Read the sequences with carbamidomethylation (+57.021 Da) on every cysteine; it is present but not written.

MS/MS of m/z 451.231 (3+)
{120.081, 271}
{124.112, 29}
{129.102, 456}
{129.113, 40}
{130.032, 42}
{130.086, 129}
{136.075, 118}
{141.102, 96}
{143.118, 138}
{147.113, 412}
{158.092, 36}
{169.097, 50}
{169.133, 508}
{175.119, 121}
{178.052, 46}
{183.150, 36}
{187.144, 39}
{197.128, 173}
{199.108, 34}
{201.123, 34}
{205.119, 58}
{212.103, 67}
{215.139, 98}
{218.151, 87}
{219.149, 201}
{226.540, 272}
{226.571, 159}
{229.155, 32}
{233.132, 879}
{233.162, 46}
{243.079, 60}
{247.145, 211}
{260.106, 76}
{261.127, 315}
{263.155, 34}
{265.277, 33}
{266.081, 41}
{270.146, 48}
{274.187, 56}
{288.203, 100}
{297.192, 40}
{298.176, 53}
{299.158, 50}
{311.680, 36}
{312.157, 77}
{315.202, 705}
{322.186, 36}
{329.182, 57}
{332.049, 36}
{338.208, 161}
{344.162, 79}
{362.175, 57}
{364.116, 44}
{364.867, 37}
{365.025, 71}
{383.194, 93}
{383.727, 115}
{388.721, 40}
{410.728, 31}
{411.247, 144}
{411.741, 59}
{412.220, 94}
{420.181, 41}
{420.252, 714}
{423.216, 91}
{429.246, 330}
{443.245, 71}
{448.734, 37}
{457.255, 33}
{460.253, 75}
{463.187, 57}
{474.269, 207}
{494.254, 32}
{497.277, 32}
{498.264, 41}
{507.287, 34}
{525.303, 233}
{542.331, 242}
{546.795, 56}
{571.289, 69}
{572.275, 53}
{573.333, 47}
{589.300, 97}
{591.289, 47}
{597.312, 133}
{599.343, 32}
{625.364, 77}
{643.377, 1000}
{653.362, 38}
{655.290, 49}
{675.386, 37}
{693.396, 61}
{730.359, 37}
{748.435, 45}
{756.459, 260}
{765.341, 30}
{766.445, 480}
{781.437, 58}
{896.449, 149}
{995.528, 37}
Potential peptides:
1) VCPVN(deam)AIHGEVR | highly likely
PTMs: deamidation on N5; Formula: C57H94N18O18S; Calculated mass: 1350.6714 Da; Share of listed intensity explained: 8%; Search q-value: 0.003; Protein match: NADH:ubiquinone oxidoreductase, NADH-binding (51 kD) subunit (Ferpe_1118, H9UCH6); Residues: 560-571; Taxon: Fervidobacterium pennivorans; Observed mass: 1350.671 Da; Order not fixed by the main ion series: V1-C2, A6-I7, G9-E10
Fragment matches: {"R immonium": 129.113, "y1-NH3": 158.092, "y1": 175.119, "b2": 260.106, "y2": 274.187, "y5²⁺": 299.158, "y10³⁺": 364.867, "y8²⁺": 448.734, "y4": 460.253, "y9²⁺": 498.264, "y10²⁺": 546.795, "y5": 597.312, "y7": 781.437, "y8": 896.449, "y9": 995.528}

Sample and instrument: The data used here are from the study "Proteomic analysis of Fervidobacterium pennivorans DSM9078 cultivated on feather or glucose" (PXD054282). The origin of the sample is Fervidobacterium pennivorans DSM 9078. The sample: strain: DSM 9078; genome: CP003260. Digested with trypsin. Note that the instrument was Orbitrap Exploris 480.